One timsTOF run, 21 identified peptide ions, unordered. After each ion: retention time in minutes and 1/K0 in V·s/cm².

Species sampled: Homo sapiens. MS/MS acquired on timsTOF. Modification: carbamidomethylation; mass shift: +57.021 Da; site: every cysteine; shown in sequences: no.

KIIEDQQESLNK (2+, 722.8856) RT 13.0 min; 1/K0 = 1.002
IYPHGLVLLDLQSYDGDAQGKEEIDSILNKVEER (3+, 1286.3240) RT 81.6 min; 1/K0 = 1.282
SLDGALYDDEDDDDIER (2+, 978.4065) RT 43.8 min; 1/K0 = 1.133
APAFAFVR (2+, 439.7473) RT 47.6 min; 1/K0 = 0.796
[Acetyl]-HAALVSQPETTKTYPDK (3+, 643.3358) RT 29.1 min; 1/K0 = 0.860
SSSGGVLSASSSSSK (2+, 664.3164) RT 11.1 min; 1/K0 = 0.947
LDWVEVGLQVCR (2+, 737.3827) RT 71.3 min; 1/K0 = 1.019
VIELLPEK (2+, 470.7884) RT 46.0 min; 1/K0 = 0.802
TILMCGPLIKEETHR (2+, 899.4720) RT 40.8 min; 1/K0 = 1.189
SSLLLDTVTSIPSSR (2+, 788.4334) RT 65.9 min; 1/K0 = 1.057
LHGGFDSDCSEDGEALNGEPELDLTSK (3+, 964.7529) RT 50.8 min; 1/K0 = 1.025
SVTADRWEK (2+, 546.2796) RT 11.9 min; 1/K0 = 0.886
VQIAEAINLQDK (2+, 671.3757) RT 45.9 min; 1/K0 = 1.000
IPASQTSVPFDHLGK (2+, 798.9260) RT 39.4 min; 1/K0 = 1.074
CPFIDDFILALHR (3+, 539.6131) RT 83.9 min; 1/K0 = 0.822
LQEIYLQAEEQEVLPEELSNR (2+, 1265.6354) RT 71.0 min; 1/K0 = 1.321
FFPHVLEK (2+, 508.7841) RT 37.6 min; 1/K0 = 0.887
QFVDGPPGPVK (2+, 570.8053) RT 31.6 min; 1/K0 = 0.882
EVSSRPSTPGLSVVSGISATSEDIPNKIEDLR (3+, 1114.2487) RT 67.3 min; 1/K0 = 1.123
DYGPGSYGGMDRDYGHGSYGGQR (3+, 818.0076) RT 27.7 min; 1/K0 = 0.929
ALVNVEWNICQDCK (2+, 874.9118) RT 59.5 min; 1/K0 = 1.099